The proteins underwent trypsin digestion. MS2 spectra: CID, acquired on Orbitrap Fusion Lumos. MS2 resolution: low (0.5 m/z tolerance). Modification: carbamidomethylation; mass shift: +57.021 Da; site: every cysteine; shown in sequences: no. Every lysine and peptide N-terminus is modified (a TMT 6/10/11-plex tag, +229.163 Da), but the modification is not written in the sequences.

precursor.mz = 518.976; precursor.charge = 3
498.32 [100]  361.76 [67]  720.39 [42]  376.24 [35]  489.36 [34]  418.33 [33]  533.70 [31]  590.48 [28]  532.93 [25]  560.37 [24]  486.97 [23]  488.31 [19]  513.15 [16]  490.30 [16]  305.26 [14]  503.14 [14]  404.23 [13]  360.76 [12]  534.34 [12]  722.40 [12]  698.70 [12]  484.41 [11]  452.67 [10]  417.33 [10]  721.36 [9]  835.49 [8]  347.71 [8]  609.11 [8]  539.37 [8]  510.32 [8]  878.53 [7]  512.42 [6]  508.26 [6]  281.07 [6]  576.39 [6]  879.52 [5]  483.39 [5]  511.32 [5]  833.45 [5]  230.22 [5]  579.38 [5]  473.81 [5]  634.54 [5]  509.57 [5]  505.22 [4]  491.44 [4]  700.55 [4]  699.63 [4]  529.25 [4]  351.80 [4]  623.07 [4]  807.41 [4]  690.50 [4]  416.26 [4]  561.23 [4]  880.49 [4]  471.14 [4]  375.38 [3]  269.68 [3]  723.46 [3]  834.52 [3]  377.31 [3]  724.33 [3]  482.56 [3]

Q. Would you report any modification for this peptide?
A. Modifications to report: none.

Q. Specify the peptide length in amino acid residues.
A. The peptide has 11 residues.

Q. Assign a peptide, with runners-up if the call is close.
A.
1. GGHGALICALK | almost certain, 99%

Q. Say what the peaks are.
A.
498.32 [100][b8(2+)]  361.76 [67][b6(2+)]  720.39 [42][y4]  376.24 [35][y1]  489.36 [34][y2]  418.33 [33][b7(2+)]  533.70 [31][b9(2+)]  590.48 [28][b10(2+)]  532.93 [25][?]  560.37 [24][y3]  486.97 [23][?]  488.31 [19][?]  513.15 [16][precursor-H2O(3+)]  490.30 [16][?]  305.26 [14][b5(2+)]  503.14 [14][?]  404.23 [13][?]  360.76 [12][y4(2+)]  534.34 [12][?]  722.40 [12][b6]  698.70 [12][?]  484.41 [11][?]  452.67 [10][?]  417.33 [10][y5(2+)]  721.36 [9][y4 13C]  835.49 [8][b7]  347.71 [8][?]  609.11 [8][?]  539.37 [8][?]  510.32 [8][?]  878.53 [7][?]  512.42 [6][?]  508.26 [6][?]  281.07 [6][?]  576.39 [6][?]  879.52 [5][?]  483.39 [5][?]  511.32 [5][?]  833.45 [5][y5]  230.22 [5][?]  579.38 [5][?]  473.81 [5][y6(2+)]  634.54 [5][?]  509.57 [5][?]  505.22 [4][?]  491.44 [4][?]  700.55 [4][?]  699.63 [4][?]  529.25 [4][?]  351.80 [4][?]  623.07 [4][?]  807.41 [4][?]  690.50 [4][?]  416.26 [4][?]  561.23 [4][y3 13C]  880.49 [4][?]  471.14 [4][?]  375.38 [3][?]  269.68 [3][b4(2+)]  723.46 [3][b6 13C]  834.52 [3][y5 13C]  377.31 [3][y1 13C]  724.33 [3][?]  482.56 [3][?]

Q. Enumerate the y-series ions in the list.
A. y1, y2, y3, y4, y5 and y6.